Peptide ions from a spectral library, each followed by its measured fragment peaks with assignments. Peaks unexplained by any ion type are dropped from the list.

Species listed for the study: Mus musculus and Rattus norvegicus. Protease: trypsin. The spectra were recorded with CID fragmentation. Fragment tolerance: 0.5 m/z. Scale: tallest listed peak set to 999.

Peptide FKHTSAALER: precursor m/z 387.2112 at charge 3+
(120.03, 136) <imm. F>
(175.14, 199) <y1>
(209.13, 140) <y3++>
(292.14, 280) <b5-H2O++>
(304.20, 586) <y2>
(336.69, 289) <b6++>
(395.23, 151) <b3-H2O>
(417.24, 999) <y3>
(442.76, 190) <y8++>
(488.31, 897) <y4>
(559.30, 539) <y5>
Probability: 0.99

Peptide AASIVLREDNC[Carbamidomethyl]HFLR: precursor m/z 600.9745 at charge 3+
(325.14, 48) <b4-H2O>
(423.86, 114) <y6++>
(435.29, 49) <y3>
(535.36, 57) <b10++>
(553.68, 515) <y13+++>
(571.51, 123) <y14-H2O+++>
(623.89, 105) <y9++>
(680.45, 388) <y10++>
(730.01, 878) <y11++>
(732.31, 50) <y5>
(757.77, 119) <b13++>
(786.58, 343) <y12++>
(830.09, 999) <y13++>
Probability: 0.99

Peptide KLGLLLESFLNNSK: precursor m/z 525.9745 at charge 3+
(288.21, 48) <y5++>
(348.23, 53) <y3>
(361.76, 136) <y6++>
(396.38, 78) <y7-H2O++>
(405.34, 247) <y7++>
(412.33, 151) <b4>
(427.73, 50) <b8++>
(460.98, 97) <y8-H2O++>
(462.23, 639) <y4>
(463.23, 70) <y4 isotope>
(469.69, 63) <y8++>
(492.38, 221) <b9-H2O++>
(497.45, 58) <a5>
(557.70, 81) <b10++>
(575.31, 999) <y5>
(576.24, 155) <y5 isotope>
(638.47, 362) <b6>
(715.71, 117) <b13++ or y13-H2O++>
(722.43, 222) <y6>
(767.51, 193) <b7>
(809.43, 208) <y7>
(854.56, 99) <b8>
(855.61, 50) <b8 isotope>
(920.54, 64) <y8-H2O>
(938.60, 49) <y8>
(1001.68, 77) <b9>
Probability: 0.99

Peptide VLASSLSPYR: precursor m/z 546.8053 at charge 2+
(158.06, 120) <y1-NH3>
(175.04, 512) <y1>
(185.10, 199) <a2>
(213.02, 246) <b2>
(284.16, 114) <b3>
(435.18, 375) <y3>
(440.28, 177) <b5-H2O>
(458.26, 161) <b5>
(504.26, 88) <y4-H2O>
(522.21, 921) <y4>
(571.29, 170) <b6>
(635.30, 380) <y5>
(640.37, 81) <b7-H2O>
(722.35, 286) <y6>
(809.38, 392) <y7>
(880.39, 999) <y8>
Probability: 0.99